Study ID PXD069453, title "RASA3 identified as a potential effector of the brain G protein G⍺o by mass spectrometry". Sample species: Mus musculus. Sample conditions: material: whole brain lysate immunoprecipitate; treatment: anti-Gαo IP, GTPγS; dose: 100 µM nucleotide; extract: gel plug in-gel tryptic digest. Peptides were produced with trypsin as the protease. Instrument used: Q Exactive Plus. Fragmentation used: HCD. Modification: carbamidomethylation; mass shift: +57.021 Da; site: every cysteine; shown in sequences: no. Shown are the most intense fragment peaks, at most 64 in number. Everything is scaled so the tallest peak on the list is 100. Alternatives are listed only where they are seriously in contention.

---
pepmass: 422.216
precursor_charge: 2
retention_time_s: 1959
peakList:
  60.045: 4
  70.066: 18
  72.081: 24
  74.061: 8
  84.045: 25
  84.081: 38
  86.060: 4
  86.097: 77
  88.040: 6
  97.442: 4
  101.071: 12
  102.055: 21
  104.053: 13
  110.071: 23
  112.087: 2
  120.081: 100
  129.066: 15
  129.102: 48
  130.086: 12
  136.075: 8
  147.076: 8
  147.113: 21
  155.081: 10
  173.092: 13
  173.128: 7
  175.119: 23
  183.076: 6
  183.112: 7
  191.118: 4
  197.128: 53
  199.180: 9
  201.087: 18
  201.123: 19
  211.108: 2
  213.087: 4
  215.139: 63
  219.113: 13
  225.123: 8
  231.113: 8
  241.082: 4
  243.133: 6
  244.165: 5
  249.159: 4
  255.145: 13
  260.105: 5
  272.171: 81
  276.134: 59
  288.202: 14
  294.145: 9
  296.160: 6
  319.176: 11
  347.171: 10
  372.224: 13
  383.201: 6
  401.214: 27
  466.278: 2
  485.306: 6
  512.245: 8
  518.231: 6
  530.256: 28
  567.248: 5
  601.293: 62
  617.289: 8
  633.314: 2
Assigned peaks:
* 175.119 = y1
* 272.171 = y2
* 401.214 = y3
* 530.256 = y4
* 601.293 = y5
* 243.133 = b2
* 255.145 = y2-17
* 383.201 = y3-18
* 512.245 = y4-18
* 225.123 = b2-18
* 296.160 = b3-18
* 102.055 = a1
* 215.139 = a2
* 70.066 = immonium P
* 84.045 = immonium E-18
* 86.097 = immonium L/I
* 112.087 = immonium R-17
Hits:
1. EIAEEPR [99%]
Intensity explained: 41%; Bonds covered: 5 of 6; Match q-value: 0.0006; Protein match: Capping protein-inhibiting regulator of actin dynamics (Cracd, Q5PR69); Residues: 534-540; Protein's organism: Mus musculus